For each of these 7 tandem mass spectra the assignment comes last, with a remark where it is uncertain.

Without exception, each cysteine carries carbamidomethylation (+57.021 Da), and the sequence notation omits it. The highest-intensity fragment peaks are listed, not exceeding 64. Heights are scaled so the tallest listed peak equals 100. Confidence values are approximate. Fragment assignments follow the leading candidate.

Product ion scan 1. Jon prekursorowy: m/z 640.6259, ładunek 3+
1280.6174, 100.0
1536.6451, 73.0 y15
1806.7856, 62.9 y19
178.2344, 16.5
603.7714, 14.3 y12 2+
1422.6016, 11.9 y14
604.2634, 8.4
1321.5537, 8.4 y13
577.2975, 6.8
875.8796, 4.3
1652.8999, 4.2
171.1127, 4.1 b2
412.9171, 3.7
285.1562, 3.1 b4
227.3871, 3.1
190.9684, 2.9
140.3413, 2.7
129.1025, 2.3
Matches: {"LGGGVNTDSGAAGRDECGAR": 0.90}
Calculated monoisotopic mass: 1918.8552 Da

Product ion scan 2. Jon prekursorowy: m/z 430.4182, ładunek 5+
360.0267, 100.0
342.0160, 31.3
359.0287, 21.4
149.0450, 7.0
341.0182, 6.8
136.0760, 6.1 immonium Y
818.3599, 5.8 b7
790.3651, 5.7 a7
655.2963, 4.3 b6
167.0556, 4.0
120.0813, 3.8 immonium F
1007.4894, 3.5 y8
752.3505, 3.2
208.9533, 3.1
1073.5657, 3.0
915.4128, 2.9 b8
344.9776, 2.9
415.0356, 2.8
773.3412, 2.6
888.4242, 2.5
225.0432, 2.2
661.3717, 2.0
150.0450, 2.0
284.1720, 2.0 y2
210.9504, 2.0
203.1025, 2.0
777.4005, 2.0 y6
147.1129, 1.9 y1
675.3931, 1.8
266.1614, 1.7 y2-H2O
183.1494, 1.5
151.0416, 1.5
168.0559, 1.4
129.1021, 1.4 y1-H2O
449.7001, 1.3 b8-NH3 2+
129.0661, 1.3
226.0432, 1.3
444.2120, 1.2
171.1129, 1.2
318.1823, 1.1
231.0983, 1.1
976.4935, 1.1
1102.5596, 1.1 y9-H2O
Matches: {"GGQHFQYPILTEDQHIHK": 0.90}
Calculated monoisotopic mass: 2147.0548 Da

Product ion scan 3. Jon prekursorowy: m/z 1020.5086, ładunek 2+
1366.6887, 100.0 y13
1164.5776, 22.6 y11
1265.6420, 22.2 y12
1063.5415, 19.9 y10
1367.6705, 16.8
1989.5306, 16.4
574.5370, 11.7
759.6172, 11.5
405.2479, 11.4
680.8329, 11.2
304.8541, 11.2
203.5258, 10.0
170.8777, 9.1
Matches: {"TTQETLTTTSQSATEALTR": 0.60}

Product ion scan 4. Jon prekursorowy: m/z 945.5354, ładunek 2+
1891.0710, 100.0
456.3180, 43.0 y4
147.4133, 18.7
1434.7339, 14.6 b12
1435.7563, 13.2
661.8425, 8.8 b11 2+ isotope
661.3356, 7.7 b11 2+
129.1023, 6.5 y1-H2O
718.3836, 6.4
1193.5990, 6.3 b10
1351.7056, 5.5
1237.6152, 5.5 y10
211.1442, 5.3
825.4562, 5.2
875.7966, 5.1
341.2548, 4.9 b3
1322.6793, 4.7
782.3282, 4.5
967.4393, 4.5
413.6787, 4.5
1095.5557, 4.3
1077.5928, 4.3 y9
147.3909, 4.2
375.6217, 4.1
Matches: {"KLVQALCNEHQIPLVK": 0.90}
Calculated monoisotopic mass: 1889.0557 Da

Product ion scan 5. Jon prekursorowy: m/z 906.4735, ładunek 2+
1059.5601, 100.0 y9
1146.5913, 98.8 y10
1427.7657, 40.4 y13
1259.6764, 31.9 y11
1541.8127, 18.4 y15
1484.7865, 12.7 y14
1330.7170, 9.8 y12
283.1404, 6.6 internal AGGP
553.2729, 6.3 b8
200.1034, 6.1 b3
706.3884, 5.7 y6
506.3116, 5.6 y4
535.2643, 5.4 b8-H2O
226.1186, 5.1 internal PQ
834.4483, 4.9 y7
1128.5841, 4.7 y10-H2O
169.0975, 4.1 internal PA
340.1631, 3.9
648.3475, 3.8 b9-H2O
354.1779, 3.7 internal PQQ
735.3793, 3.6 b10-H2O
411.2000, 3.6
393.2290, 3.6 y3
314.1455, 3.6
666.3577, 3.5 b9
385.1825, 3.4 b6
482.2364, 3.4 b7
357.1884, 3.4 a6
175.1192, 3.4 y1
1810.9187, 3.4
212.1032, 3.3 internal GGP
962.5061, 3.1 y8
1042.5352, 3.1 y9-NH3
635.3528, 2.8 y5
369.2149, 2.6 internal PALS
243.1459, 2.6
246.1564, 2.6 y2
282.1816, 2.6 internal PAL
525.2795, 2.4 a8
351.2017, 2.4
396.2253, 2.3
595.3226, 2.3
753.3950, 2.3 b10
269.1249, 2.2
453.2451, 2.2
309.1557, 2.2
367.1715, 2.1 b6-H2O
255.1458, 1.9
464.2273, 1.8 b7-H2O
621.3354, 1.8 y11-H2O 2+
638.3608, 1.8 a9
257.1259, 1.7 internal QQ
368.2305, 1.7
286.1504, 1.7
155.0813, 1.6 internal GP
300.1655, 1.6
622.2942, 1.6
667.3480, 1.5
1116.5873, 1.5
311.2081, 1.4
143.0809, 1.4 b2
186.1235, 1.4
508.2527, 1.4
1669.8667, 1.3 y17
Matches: {"AAGAGGPALSPQQAELFAR": 0.99}
Calculated monoisotopic mass: 1810.9326 Da

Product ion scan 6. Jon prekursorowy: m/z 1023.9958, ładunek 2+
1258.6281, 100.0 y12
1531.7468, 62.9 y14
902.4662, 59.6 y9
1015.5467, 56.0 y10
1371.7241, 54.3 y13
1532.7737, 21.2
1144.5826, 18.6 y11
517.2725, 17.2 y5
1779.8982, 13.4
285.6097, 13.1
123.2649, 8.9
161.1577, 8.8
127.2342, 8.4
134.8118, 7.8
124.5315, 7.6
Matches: {"SSVNQCINELSNLAAEAAR": 0.90}
Calculated monoisotopic mass: 2045.9800 Da

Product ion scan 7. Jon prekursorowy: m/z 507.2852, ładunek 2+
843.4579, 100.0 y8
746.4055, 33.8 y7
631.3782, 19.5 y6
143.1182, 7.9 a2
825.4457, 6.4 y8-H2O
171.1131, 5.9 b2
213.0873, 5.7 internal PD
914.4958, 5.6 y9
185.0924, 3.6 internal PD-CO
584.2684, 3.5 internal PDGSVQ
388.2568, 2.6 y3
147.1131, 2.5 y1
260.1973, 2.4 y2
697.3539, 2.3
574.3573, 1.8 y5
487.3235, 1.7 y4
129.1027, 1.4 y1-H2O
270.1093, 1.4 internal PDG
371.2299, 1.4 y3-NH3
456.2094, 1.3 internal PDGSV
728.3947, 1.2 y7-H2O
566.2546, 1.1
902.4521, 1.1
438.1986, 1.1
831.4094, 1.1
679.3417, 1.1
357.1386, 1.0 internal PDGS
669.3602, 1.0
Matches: {"VAPDGSVQLK": 0.99}
Calculated monoisotopic mass: 1012.5553 Da

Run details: Organisms in this study: Spodoptera frugiperda and Trichoplusia ni. Digestion of the proteins employed trypsin. Charge deconvolution was applied to those fragments whose charge was readable.